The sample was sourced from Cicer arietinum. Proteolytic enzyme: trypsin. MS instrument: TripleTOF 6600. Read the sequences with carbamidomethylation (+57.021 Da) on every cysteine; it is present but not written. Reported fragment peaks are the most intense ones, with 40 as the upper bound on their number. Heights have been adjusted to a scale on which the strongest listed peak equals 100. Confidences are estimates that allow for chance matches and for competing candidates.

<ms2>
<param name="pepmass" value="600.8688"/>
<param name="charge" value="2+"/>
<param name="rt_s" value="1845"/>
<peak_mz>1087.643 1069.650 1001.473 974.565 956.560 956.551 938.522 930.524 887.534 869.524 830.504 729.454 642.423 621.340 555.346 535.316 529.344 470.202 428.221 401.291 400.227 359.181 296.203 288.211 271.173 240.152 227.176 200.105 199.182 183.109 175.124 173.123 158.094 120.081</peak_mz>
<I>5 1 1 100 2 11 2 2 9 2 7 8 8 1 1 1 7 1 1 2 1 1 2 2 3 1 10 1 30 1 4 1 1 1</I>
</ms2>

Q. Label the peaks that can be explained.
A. 401.291 -> y_3 +LLR, 529.344 -> y_4 +Q, 642.423 -> y_5 +L, 729.454 -> y_6 +S, 830.504 -> y_7 +T, 887.534 -> y_8 +G, 974.565 -> y_9 +S, 1087.643 -> y_10 +I, 227.176 -> b_2 +LI, 158.094 -> y_1-NH3, 271.173 -> y_2-NH3, 869.524 -> y_8-H2O, 956.551 -> y_9-H2O, 1069.650 -> y_10-H2O, 535.316 -> y_10-H2O++, 296.203 -> b_3-H2O, 199.182 -> a_2

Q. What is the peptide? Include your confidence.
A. LISGTSLQLLR, probability 0.99

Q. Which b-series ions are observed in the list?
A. b2.